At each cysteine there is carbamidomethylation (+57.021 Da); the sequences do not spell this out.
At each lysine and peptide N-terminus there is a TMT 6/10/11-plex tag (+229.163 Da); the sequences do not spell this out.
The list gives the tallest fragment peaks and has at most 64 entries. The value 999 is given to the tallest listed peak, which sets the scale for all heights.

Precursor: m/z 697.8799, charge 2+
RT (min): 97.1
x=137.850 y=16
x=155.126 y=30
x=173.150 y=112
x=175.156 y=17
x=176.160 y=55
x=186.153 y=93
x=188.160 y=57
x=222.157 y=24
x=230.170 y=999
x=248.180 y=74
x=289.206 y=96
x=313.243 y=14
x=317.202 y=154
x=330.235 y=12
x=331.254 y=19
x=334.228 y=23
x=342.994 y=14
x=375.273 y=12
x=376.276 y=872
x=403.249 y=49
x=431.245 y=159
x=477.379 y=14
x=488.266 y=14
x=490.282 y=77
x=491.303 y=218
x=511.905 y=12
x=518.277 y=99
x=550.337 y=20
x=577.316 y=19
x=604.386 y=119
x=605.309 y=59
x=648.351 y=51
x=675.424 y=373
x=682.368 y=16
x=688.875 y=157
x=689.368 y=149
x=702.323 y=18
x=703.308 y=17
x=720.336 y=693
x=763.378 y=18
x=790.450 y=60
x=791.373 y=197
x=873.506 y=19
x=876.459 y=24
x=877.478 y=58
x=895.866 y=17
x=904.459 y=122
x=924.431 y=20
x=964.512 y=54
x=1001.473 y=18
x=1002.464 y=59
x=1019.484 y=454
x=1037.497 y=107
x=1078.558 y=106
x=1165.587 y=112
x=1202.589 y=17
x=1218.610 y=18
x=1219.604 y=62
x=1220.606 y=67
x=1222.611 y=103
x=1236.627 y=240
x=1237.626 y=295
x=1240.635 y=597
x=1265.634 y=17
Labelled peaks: 376.276 (y1), 491.303 (y2), 604.386 (y3), 675.424 (y4), 790.450 (y5), 877.478 (y6), 964.512 (y7), 1078.558 (y8), 317.202 (b1), 431.245 (b2), 518.277 (b3), 605.309 (b4), 720.336 (b5), 791.373 (b6), 904.459 (b7), 1019.484 (b8), 702.323 (b5-H2O), 703.308 (b5-NH3), 1001.473 (b8-H2O), 1002.464 (b8-NH3), 289.206 (a1), 403.249 (a2), 490.282 (a3), 577.316 (a4), 763.378 (a6), 876.459 (a7), 688.875 (parent-H2O^2), 689.368 (parent-NH3^2), 230.170 (tag ion)
Top hit: SNSSDALDK
Confidence in the match: 0.99
Modifications: only the fixed ones
Chemical formula: C52[13C]8H101N13[15N]2O22
Matched intensity: 70%
Bond coverage: 8 of 8
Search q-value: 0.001
Neutral mass: 1393.745 Da

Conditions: This sample is of Homo sapiens origin. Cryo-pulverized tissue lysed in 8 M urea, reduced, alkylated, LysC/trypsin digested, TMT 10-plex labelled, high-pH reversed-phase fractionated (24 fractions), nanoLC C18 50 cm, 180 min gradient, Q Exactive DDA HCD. Experimental condition: material: lung tissue; clinical group: never-smoker lung adenocarcinoma without EGFR or ALK alteration; extract: tryptic peptides, high-pH reversed-phase fraction, global proteome; fraction: 24. For digestion, trypsin was used. Data were collected with HCD fragmentation on Q Exactive.